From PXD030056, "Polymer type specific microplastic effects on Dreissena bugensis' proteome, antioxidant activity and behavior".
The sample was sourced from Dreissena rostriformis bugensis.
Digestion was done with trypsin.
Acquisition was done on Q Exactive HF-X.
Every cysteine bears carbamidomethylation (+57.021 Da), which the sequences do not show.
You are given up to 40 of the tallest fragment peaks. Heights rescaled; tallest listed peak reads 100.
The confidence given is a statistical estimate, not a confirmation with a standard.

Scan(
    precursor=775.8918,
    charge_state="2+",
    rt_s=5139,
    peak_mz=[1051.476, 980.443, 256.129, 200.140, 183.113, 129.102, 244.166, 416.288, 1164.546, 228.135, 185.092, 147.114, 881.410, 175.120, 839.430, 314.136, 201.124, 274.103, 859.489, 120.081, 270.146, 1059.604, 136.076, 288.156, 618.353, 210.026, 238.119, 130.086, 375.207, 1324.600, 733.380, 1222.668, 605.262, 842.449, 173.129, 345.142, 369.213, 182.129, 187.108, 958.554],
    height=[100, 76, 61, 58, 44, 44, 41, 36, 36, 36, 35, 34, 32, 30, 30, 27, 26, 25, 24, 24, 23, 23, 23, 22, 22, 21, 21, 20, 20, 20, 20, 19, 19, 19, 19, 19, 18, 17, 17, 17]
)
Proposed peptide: VSSLLASCSDDGLVK
Confidence: very strong, 99%
Mods: only the fixed ones
Molecular formula: C64H111N17O25S
Share of listed intensity explained: 42%
Cleavages seen: 7 of 14
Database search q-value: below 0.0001
Order not shown by the fragments: V1-S2, S3-L4, S7-C8, S9-D11, G12-V14
Assignments: y1-H2O+ at 129.102, y1-NH3+ at 130.086, y1+ at 147.114, b2+ at 187.108, b3-H2O+ at 256.129, SSL-H2O internal at 270.146, SSL internal at 288.156, b4-H2O+ at 369.213, y4+ at 416.288, y7+ at 733.380, y9+ at 980.443, y10+ at 1051.476, y11+ at 1164.546